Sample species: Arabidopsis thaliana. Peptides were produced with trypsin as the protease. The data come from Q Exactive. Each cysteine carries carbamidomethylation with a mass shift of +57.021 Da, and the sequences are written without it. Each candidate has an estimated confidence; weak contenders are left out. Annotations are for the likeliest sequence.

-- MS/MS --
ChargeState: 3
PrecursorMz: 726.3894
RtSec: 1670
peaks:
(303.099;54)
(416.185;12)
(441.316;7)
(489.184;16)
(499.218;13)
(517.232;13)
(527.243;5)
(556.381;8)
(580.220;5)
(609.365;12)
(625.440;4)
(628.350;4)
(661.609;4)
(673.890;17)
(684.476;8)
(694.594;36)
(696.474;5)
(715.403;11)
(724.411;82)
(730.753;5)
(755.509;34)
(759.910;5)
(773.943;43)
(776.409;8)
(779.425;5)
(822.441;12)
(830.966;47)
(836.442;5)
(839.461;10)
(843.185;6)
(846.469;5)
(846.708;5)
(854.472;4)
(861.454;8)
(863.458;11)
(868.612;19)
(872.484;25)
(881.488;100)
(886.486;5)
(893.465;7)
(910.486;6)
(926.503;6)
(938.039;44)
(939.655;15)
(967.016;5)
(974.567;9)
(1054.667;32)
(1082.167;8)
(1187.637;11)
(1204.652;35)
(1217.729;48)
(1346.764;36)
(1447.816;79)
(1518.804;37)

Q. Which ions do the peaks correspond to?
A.
m/z 556.38: y5
m/z 684.48: y6
m/z 755.51: y7
m/z 1054.67: y10
m/z 1217.73: y11
m/z 609.37: y11²⁺
m/z 1346.76: y12
m/z 673.89: y12²⁺
m/z 1447.82: y13
m/z 724.41: y13²⁺
m/z 773.94: y14²⁺
m/z 830.97: y15²⁺
m/z 881.49: y16²⁺
m/z 938.04: y17²⁺
m/z 303.10: b2
m/z 416.19: b3
m/z 517.23: b4
m/z 715.40: y13-H2O²⁺
m/z 822.44: y15-NH3²⁺
m/z 872.48: y16-H2O²⁺
m/z 499.22: b4-H2O
m/z 441.32: internal KAKL

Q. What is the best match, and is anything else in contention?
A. [Acetyl]-MEITNVTEYDAIAKAKLPK (near certain)

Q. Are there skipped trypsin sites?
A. Missed cleavages: 2; C-terminal to K14 and K16.

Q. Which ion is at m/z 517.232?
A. The peak at m/z 517.232 comes from b4, that is, the first 4 residues (MEIT), charge 1+.

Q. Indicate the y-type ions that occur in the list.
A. y5, y6, y7, y10, y11, y12, y13, y14, y15, y16 and y17.